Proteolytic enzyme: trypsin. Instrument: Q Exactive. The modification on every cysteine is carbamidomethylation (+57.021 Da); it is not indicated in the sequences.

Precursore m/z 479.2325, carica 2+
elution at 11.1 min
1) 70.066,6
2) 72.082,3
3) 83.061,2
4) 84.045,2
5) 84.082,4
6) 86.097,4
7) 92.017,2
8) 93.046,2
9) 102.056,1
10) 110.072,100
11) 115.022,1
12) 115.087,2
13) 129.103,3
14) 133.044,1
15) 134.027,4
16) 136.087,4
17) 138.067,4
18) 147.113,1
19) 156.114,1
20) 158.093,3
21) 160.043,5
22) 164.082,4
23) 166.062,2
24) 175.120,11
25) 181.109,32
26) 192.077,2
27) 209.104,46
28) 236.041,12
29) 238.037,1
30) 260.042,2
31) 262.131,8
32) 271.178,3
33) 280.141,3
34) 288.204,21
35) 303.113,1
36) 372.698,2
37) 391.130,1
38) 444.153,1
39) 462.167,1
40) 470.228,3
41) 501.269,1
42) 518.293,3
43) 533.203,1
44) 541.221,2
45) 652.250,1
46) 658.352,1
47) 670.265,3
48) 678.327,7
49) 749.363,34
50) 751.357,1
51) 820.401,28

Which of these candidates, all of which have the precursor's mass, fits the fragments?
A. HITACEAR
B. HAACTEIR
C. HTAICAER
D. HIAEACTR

Pick B, HAACTEIR.

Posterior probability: 99%
Fragment annotation:
- 84.045: immonium E-H2O
- 86.097: immonium L/I
- 102.056: immonium E
- 110.072: immonium H
- 133.044: immonium C(cam)
- 158.093: y(1)-NH3
- 175.120: y(1)
- 181.109: a(2)
- 209.104: b(2)
- 262.131: b(3)-H2O
- 271.178: y(2)-NH3
- 280.141: b(3)
- 288.204: y(2)
- 303.113: internal AAC
- 391.130: internal CTE
- 462.167: internal ACTE
- 470.228: prec-H2O 2+
- 501.269: y(4)-NH3
- 518.293: y(4)
- 541.221: b(5)
- 652.250: b(6)-H2O
- 670.265: b(6)
- 678.327: y(5)
- 749.363: y(6)
- 820.401: y(7)